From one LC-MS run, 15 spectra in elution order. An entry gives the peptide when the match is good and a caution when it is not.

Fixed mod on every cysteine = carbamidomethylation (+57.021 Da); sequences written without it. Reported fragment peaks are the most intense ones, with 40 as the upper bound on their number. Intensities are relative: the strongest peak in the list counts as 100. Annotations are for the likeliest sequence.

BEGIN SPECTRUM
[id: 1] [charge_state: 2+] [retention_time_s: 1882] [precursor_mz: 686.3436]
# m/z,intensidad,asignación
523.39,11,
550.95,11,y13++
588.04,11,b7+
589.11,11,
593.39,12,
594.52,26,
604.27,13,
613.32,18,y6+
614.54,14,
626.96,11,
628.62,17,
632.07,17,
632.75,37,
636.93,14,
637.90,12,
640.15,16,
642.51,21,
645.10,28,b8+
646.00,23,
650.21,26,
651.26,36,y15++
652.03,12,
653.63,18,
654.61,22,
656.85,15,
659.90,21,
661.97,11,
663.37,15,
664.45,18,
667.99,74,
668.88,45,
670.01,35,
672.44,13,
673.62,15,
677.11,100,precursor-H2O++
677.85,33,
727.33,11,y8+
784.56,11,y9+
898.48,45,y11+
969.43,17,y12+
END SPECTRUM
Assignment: AISMAGGGGGPGGVQR
How sure: 99%
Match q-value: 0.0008

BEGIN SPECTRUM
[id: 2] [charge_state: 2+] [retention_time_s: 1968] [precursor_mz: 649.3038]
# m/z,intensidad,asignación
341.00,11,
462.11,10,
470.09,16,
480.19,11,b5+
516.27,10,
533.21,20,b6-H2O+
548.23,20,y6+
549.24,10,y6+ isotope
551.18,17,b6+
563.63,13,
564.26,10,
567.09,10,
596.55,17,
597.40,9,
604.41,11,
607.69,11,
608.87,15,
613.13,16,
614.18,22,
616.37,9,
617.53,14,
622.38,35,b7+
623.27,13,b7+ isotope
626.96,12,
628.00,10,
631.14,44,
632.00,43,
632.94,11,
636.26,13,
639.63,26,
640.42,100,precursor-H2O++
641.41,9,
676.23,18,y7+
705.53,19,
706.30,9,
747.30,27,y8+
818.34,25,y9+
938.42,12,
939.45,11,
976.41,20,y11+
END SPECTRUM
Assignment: [Gln->pyro-Glu]-QPIGTAAQGGGDDK
How sure: 90%
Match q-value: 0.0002

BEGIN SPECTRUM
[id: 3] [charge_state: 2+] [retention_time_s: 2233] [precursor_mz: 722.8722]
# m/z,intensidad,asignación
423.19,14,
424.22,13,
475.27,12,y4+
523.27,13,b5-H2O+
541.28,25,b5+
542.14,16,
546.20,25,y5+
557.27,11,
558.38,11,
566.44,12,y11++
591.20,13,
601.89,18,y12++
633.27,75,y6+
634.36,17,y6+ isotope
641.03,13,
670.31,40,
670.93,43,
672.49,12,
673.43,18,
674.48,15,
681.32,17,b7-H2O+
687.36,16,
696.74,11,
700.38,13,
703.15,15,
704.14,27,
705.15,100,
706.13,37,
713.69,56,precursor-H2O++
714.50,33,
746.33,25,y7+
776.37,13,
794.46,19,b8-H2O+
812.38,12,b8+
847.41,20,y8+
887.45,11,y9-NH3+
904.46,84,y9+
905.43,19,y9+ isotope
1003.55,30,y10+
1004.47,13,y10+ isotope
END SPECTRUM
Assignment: EIAQVGTISANGER
How sure: 99%
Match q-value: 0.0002

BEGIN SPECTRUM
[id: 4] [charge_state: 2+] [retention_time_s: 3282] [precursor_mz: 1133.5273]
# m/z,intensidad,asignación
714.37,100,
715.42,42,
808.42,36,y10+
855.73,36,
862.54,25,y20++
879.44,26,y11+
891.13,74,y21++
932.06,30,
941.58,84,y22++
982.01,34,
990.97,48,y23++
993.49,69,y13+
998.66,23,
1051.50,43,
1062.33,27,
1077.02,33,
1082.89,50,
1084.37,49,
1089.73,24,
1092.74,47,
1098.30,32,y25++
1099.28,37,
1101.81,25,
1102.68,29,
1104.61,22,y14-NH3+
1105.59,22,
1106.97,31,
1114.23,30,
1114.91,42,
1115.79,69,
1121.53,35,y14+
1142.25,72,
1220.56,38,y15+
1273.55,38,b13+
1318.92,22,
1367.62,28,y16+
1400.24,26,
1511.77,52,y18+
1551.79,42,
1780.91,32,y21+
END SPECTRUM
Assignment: AVDVTGPDGSFVQGGAGGGGGGFGSR
How sure: 90%
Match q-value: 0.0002

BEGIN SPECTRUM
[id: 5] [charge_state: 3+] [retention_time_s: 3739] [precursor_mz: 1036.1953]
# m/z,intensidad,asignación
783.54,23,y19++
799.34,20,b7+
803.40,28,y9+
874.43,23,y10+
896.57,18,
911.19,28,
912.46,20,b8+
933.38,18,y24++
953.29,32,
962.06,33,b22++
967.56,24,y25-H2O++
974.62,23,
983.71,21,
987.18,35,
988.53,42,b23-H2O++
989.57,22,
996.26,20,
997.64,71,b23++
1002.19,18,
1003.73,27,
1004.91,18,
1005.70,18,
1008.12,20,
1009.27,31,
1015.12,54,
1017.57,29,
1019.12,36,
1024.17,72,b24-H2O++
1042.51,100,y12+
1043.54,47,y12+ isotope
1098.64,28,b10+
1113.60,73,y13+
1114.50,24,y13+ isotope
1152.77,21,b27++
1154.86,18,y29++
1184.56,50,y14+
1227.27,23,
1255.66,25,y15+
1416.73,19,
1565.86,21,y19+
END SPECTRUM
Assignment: RSVDDLILSVGSGGGGAPAAAAAAPAAGGAAAAEEK
How sure: 90%
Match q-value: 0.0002

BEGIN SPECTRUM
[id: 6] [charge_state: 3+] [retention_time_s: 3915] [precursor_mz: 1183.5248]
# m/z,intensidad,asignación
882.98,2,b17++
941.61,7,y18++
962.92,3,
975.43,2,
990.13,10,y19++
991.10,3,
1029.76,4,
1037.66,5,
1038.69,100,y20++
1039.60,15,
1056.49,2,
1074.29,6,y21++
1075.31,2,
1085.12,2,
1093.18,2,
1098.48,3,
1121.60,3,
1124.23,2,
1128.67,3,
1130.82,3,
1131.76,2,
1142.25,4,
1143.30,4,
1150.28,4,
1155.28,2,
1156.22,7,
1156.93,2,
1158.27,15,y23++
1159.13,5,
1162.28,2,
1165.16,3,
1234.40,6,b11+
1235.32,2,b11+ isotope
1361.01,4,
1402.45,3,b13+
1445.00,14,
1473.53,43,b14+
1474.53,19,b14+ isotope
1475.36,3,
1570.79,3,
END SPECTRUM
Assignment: SAAHDDDDDYEPAAPPPPPAGEDDEPINVVFTGK
How sure: 60%
Alternative assignments: another sequence or form, 40%

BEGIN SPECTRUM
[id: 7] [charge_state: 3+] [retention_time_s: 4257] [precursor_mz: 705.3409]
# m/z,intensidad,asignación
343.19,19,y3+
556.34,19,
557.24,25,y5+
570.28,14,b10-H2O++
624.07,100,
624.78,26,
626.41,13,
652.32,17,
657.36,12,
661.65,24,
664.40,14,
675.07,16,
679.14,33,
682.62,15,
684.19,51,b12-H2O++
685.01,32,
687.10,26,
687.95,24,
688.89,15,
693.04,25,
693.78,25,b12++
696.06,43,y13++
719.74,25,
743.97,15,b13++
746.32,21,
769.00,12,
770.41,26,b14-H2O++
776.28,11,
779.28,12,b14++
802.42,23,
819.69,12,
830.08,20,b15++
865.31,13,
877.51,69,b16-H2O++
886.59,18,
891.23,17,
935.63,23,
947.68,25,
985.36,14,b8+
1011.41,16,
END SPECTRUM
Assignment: AMLDEYYVGDIDTATIPAR
How sure: 90%
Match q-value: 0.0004

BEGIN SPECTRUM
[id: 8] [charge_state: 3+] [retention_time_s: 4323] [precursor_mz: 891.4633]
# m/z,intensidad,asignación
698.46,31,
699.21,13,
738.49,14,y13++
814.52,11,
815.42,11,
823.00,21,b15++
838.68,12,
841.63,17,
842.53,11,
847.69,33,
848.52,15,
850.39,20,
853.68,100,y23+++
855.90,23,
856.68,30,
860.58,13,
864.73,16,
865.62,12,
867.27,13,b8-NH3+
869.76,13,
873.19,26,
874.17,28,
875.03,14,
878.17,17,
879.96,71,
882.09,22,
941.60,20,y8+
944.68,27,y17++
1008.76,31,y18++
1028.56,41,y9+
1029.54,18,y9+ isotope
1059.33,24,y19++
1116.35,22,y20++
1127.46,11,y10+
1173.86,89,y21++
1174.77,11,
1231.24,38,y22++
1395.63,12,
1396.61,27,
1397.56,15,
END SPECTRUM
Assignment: NPDDNTQVSLIYANVSPDDILLKK
How sure: 90%
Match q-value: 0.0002

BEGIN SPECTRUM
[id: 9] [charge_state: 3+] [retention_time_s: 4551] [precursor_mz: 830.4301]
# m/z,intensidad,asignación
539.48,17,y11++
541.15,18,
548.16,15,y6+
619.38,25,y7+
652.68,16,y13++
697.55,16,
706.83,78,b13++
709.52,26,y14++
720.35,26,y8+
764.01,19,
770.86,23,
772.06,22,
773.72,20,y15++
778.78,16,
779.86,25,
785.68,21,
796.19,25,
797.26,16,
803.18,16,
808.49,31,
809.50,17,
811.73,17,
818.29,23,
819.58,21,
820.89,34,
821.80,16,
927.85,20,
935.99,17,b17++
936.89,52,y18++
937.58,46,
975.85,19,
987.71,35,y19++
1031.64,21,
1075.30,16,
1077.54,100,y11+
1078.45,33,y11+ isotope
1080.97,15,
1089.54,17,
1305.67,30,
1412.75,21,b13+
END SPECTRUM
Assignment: VELSSTPQTEINLPFITADASGAK
How sure: 90%
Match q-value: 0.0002

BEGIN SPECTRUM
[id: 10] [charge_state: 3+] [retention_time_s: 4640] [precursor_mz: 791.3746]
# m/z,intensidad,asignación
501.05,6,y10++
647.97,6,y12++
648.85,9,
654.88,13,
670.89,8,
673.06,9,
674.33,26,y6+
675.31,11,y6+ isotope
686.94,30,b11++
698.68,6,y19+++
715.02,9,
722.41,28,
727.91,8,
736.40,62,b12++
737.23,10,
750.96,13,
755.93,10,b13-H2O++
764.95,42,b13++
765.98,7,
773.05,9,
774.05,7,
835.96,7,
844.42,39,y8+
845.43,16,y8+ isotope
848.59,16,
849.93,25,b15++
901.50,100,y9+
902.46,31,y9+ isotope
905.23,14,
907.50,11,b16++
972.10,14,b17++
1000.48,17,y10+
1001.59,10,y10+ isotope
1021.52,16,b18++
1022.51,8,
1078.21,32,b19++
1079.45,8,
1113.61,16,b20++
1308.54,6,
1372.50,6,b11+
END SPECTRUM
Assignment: YDDISEHAFYMVGGIDEVIAK
How sure: 90%
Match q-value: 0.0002

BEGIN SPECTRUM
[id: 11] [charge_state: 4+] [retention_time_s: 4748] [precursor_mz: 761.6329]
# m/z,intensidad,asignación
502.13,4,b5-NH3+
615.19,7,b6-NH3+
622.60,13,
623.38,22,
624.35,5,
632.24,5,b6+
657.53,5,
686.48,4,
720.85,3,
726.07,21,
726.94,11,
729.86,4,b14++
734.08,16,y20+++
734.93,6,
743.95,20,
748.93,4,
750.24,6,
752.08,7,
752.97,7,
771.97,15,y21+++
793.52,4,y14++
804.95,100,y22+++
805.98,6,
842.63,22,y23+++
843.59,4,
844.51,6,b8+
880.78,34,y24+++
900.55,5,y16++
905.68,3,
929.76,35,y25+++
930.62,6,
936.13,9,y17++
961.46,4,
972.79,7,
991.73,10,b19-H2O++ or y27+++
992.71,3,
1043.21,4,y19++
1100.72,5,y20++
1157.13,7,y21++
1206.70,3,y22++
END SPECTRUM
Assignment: AGEFNIVLDDVAITHLAYGHDFAQAVEK
How sure: 99%
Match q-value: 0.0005

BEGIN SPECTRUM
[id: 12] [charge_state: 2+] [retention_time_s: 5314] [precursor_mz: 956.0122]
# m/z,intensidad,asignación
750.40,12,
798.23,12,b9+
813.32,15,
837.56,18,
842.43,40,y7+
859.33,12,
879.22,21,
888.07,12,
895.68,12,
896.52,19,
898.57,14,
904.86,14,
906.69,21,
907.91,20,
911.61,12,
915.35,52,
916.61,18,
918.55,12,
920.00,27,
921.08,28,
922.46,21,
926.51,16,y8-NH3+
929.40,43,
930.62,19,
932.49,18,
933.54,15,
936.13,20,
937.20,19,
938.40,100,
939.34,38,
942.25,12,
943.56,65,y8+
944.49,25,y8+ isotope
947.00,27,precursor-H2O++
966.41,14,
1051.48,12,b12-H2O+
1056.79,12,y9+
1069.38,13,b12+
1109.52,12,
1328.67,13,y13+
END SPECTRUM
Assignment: [Gln->pyro-Glu]-QIGMVAGGTGITPMLQVVR
How sure: 90%
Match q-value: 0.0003

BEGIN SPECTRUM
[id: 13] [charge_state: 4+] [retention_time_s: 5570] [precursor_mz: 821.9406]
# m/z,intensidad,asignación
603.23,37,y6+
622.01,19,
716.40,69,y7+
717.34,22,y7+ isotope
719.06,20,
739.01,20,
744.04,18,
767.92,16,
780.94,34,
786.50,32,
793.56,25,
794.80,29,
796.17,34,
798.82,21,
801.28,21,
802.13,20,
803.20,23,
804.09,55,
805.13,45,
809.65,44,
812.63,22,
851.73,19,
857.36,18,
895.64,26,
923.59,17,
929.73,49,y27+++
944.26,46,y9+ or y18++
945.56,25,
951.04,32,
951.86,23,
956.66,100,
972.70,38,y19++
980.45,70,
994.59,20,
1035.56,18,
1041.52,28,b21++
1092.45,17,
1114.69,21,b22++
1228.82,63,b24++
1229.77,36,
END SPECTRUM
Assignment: ELAGQPDVDGFLVGGASLKPEFIDIINAATVK
How sure: 90%
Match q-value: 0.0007

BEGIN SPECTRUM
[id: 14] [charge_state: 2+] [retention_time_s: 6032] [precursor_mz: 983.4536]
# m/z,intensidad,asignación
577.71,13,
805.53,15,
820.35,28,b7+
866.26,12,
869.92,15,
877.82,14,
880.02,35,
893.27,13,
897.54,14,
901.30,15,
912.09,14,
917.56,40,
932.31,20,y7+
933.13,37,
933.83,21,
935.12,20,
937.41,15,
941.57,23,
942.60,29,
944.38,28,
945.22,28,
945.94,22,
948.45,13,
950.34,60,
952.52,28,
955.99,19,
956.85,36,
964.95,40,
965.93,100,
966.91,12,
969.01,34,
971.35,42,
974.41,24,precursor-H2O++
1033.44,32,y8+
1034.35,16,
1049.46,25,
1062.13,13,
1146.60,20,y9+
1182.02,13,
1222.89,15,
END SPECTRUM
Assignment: DVMDM[Oxidation]VLITQYFDTMK
How sure: 30%
Alternative assignments: DVM[Oxidation]DMVLITQYFDTMK, 20%; DVMDMVLITQYFDTM[Oxidation]K, 10%; another sequence or form, 40%

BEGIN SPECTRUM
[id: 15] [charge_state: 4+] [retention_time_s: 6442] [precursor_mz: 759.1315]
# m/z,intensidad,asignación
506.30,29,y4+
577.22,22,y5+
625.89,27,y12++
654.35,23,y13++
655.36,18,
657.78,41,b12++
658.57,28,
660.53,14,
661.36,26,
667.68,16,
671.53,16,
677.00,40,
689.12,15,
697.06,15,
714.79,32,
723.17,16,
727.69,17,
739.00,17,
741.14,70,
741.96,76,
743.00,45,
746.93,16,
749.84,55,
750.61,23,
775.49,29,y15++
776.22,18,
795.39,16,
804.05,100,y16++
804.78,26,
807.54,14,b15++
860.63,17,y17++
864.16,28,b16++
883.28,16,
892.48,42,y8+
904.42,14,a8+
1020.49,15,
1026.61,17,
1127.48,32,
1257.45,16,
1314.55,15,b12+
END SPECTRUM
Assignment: FVDDPQTEGIVLIGEIGGTAEEDAAAFIR
How sure: 90%
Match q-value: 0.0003

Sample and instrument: Digestion enzyme: trypsin. Fragmentation | CID. MS2 resolution: low (0.5 m/z tolerance).